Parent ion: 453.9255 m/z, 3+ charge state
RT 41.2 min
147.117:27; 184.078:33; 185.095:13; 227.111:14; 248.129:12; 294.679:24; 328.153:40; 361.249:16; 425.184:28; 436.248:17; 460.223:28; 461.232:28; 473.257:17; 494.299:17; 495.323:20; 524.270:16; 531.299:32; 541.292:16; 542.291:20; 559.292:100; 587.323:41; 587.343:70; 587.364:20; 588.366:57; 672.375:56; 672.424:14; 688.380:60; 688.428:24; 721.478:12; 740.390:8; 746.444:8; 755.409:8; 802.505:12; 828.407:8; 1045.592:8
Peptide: SPFGAVITPETLK
Estimated probability: 99%
PTMs: none
Elemental formula: C63H102N14O19
Monoisotopic mass: 1358.7446 Da
Precursor mass error: +7.4 ppm
Measured neutral mass: 1358.755 Da
Residues the ladder does not order: S1-P2, F3-A5, P9-E10, T11-L12
Identified fragments: 147.12 -> y1; 361.25 -> y3; 587.34 -> y5; 688.38 -> y6; 185.10 -> b2; 460.22 -> b5; 559.29 -> b6; 672.38 -> b7; 473.26 -> y4-NH3; 541.29 -> b6-H2O; 755.41 -> b8-H2O; 531.30 -> a6; 328.15 -> int TPE

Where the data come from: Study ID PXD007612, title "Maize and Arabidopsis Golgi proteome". The study's record names Arabidopsis thaliana and Zea mays. The study compares the proteomes of ER and Golgi membranes isolated by flotation centrifugation from etiolated maize coleoptiles and young Arabidopsis leaves, focusing on cell wall synthesis enzymes. Maize Golgi membranes were further separated by free-flow electrophoresis into fractions to examine how the proteins are distributed across them. Digestion enzyme: trypsin. Mass spectrometer: TripleTOF 5600.